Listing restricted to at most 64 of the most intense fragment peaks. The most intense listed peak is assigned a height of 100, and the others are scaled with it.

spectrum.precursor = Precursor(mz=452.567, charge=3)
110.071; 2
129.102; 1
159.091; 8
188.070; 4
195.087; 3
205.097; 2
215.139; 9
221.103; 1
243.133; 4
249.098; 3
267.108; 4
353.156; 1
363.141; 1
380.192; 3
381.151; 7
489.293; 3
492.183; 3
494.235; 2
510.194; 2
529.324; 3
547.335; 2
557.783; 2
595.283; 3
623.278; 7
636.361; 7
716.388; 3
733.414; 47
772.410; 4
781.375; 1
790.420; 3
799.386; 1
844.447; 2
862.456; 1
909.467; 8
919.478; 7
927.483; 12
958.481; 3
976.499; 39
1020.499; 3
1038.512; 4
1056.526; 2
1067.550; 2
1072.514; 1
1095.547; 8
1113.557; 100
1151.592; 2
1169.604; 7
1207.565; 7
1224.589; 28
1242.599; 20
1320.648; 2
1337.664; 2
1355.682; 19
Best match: IEHGGEPFRKW
How sure: 99%
Calculated mass: 1354.6782 Da
Bonds covered: 9 of 10
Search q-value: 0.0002
Organism: Homo sapiens
Observed mass: 1354.679 Da
Order not fixed by the main ion series: R9-K10
Ions assigned: 110.07: H immonium, 159.09: W immonium, 195.09: internal-HG, 205.10: y1, 215.14: a2, 243.13: b2, 249.10: internal-EH-18, 267.11: internal-EH, 380.19: b3, 381.15: internal-EHGG, 489.29: y3, 494.24: b5, 529.32: internal-PFRK, 595.28: a6, 623.28: b6, 636.36: y4, 716.39: y5-17, 733.41: y5, 844.45: y6-18, 862.46: y6, 919.48: y7, 958.48: y8-18, 976.50: y8, 1095.55: y9-18, 1113.56: y9, 1151.59: b10, 1224.59: y10-18, 1242.60: y10, 1355.68: parent

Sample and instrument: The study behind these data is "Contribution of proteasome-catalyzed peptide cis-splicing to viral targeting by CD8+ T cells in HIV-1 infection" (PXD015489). The sample analysed here came from Homo sapiens. Recorded for this sample: strain: C8166; material: T cell line cells; treatment: uninfected; extract: HLA class I-bound peptides (W6/32 immunoprecipitation). Was there a digestion step? No, the peptides were measured without protease treatment. Mass spectrometer: Orbitrap Fusion Lumos.